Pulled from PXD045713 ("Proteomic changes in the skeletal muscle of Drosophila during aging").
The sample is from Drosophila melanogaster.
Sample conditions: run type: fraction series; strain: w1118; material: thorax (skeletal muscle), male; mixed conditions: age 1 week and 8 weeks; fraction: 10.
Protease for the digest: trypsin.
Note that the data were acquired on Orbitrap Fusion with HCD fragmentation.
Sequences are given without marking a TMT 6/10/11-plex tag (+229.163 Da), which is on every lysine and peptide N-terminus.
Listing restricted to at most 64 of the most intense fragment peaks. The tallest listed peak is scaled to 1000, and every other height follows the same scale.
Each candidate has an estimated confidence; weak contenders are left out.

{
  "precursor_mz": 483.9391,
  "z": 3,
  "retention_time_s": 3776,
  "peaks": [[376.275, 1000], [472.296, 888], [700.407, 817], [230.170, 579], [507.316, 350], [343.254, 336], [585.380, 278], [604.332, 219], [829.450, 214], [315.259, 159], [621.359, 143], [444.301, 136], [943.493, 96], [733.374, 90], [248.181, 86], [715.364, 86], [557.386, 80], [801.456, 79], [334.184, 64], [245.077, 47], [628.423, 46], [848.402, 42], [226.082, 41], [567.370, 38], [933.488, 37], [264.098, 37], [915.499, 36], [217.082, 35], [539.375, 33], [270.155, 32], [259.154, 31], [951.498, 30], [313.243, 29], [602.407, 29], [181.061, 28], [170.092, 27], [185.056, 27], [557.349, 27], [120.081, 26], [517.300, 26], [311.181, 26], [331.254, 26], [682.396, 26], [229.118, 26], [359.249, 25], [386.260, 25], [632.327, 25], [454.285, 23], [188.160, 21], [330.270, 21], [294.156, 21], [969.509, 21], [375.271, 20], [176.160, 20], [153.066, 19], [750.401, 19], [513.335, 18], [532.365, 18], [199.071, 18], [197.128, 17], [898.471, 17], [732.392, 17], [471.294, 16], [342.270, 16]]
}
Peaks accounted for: 376.28 y1 +K, 507.32 y2 +M, 621.36 y3 +N, 311.18 y3^2+, 750.40 y4 +E, 343.25 b1 +I, 472.30 b2 +E, 585.38 b3 +L, 700.41 b4 +D, 829.45 b5 +E, 943.49 b6 +N, 359.25 y1-NH3, 604.33 y3-NH3, 732.39 y4-H2O, 733.37 y4-NH3, 848.40 y5-NH3, 454.29 b2-H2O, 567.37 b3-H2O, 682.40 b4-H2O, 315.26 a1, 444.30 a2, 557.39 a3, 801.46 a5, 915.50 a6, 217.08 int. DE-CO, 229.12 int. LD, 245.08 int. DE, 230.17 cleaved tag
Leading candidate: IELDENMK
Confidence in the match: 99%
PTMs: only the fixed ones
Formula: C57[13C]8H110N12[15N]2O20S
Calculated mass: 1448.7951 Da
Cleavages seen: 7 of 7
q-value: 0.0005
Protein: Rhea, isoform B (rhea, Q9VSL8)
Neutral mass: 1448.795 Da